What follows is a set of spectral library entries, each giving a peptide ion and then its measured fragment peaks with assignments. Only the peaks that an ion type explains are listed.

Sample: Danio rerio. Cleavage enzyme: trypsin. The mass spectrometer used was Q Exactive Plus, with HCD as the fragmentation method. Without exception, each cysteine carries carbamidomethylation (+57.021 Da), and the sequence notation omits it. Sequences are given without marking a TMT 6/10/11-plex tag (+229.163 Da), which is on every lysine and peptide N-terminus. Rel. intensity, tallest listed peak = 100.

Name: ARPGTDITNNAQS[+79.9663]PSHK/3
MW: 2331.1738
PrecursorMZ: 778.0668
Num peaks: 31
110.071 4 immonium H
230.169 11 cleaved tag
257.170 8 y2^2+
349.212 12 y4^2+
376.274 12 y1
383.722 5 y5-98^2+
414.230 16 b6^2+
457.307 3 b2
483.271 3 y7-98^2+
513.332 8 y2
521.296 3 b8^2+
540.291 3 y8-98^2+
578.317 5 b9^2+
600.365 4 y3
635.339 10 b10^2+
670.857 7 b11^2+
697.417 23 y4
726.376 3 b12-17^2+
734.890 8 b12^2+
745.403 100 precursor-98^3+
766.440 4 y5-98
769.396 17 b13-98^2+
772.056 3 precursor-18^3+
772.389 6 precursor-17^3+
827.454 7 b6
889.450 2 y15-98^2+
894.498 2 y6-98
1269.669 3 b10
1340.710 3 b11
1468.762 3 b12
1537.779 5 b13-98
ID confidence: secure

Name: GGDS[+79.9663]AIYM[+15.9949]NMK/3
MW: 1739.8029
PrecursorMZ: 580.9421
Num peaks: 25
136.075 100 immonium Y
230.169 34 cleaved tag
262.085 6 internal M[+15.9949]N
311.105 10 internal YM[+15.9949]
352.701 5 y4-64^2+
376.186 6 y4-17^2+
376.274 90 y1
384.700 5 y4^2+
425.147 6 internal YM[+15.9949]N
459.239 10 b3
507.315 29 y2
528.260 20 b4-98
599.296 63 b5-98
604.330 9 y3-17
621.357 62 y3
697.273 5 b5
704.394 14 y4-64
712.380 52 b6-98
751.365 5 y4-17
768.395 9 y4
782.365 15 a6
810.356 30 b6
867.457 9 y5-64
875.440 13 b7-98
973.419 6 b7
ID confidence: secure

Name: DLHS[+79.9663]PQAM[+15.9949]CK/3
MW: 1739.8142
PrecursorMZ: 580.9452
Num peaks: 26
101.071 9 immonium Q
110.071 57 immonium H
230.170 58 cleaved tag
298.173 11 b3^2+
332.684 32 b4-98^2+
345.196 36 b1
376.275 45 y1
381.211 41 b5-98^2+
381.672 25 b4^2+
430.287 11 a2
445.239 76 b6-98^2+
458.248 18 y6-64^2+
458.280 39 b2
480.760 21 b7-98^2+
490.247 28 y6^2+
494.227 25 b6^2+
536.305 69 y2
548.284 100 precursor-98^3+
567.344 13 a3
595.339 26 b3
619.342 53 y3-64
664.360 69 b4-98
683.337 19 y3
690.379 65 y4-64
754.377 37 y4
818.437 11 y5-64
ID confidence: secure